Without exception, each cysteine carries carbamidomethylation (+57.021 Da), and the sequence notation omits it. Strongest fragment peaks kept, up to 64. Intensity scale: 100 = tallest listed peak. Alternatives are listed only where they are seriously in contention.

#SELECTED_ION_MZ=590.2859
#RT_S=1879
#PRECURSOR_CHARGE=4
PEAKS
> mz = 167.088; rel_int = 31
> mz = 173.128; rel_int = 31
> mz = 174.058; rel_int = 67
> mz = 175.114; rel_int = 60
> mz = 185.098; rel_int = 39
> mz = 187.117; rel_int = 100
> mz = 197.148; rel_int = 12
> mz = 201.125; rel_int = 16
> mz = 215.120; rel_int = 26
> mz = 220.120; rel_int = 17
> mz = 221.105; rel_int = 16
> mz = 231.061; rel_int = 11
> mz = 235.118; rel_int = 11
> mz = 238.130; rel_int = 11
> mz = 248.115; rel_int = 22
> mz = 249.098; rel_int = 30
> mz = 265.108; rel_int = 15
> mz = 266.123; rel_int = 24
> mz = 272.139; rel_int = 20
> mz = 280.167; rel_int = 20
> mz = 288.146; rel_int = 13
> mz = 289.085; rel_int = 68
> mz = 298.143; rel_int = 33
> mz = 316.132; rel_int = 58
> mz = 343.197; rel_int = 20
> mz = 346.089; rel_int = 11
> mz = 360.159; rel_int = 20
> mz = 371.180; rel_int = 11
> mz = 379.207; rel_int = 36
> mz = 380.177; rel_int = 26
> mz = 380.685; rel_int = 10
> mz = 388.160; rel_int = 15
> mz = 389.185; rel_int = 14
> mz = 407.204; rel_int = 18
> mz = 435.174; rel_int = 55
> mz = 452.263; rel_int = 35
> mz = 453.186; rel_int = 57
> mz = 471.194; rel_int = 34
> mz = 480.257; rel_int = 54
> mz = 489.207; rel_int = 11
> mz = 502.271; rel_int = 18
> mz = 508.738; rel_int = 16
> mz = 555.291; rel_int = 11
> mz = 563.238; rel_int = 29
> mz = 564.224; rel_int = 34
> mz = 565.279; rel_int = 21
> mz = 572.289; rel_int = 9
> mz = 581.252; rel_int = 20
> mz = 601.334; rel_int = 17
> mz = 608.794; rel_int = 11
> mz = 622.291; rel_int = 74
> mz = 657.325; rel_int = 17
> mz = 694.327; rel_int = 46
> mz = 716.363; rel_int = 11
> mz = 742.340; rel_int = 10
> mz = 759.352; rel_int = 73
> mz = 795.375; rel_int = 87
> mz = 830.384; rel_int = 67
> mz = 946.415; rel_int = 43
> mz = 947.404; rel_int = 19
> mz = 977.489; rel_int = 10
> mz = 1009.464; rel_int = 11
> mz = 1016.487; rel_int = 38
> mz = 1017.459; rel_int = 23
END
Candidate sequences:
1. KMEIVDDDVPSLWAHGFQDR - 99%
PTMs: none | Calculated mass: 2357.1110 Da | Mass error: +1.5 ppm | Matched intensity: 28% | Bonds covered: 12 of 19 | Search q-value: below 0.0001 | Protein match: Beta-crystallin B3 (Crybb3, Q9JJU9) | Residues: 128-147 | Organism: Mus musculus | Neutral mass: 2357.114 Da | Stretches of unproven order: K1-E3, S11-L12, F17-R20
Assigned peaks: 565.279 is y4; 622.291 is y5; 759.352 is y6; 380.177 is y6++; 830.384 is y7; 1016.487 is y8; 508.738 is y8++; 608.794 is y10++; 657.325 is y11++; 389.185 is b3; 502.271 is b4; 601.334 is b5; 716.363 is b6; 946.415 is b8; 272.139 is y2-H2O; 742.340 is y6-NH3; 371.180 is b3-H2O; 266.123 is AHG internal; 346.089 is DDD internal; 555.291 is PSLWA internal

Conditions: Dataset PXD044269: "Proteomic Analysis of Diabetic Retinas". In terms of species, the sample is from Mus musculus. The study asks how diabetes changes the retinal proteome and O-glycoproteome in mice. Retinas from streptozotocin-induced diabetic and vehicle-treated control mice were taken 12 weeks after injection and analysed by global GeLC-MS/MS proteomics, with a separate O-glycan enriched workflow. Sample details: strain: C57BL/6J; material: retina; extract: global proteome (no glycan enrichment). Cleavage enzyme: trypsin. Acquired on LTQ Orbitrap Velos.